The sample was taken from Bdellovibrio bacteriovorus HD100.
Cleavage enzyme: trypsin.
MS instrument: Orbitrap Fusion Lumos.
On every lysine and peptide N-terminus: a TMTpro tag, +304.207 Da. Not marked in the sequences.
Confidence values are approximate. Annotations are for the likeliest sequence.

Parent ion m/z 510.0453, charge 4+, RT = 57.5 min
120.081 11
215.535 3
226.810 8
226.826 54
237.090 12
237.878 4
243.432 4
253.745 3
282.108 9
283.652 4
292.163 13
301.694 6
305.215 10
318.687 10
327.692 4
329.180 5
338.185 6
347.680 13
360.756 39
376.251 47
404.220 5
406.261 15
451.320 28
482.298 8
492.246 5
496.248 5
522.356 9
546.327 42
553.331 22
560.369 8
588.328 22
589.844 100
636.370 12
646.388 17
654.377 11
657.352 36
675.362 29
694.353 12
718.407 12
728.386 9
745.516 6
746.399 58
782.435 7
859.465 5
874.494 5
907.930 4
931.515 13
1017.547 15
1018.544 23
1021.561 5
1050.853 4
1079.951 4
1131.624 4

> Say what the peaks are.
451.32 y1
360.76 y3 2+
482.30 y6 2+
546.33 y8 2+
589.84 y9 2+
646.39 y10 2+
376.25 b1
588.33 b3
675.36 b4
746.40 b5
657.35 b4-H2O
728.39 b5-H2O
718.41 a5
329.18 internal ALSG
305.22 intact tag

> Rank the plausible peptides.
1. APDSALSGAAGDLRK, probability 99%

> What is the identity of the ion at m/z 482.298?
m/z 482.298 is identified as y6 2+, representing the last 6 residues (AGDLRK), charge 2+.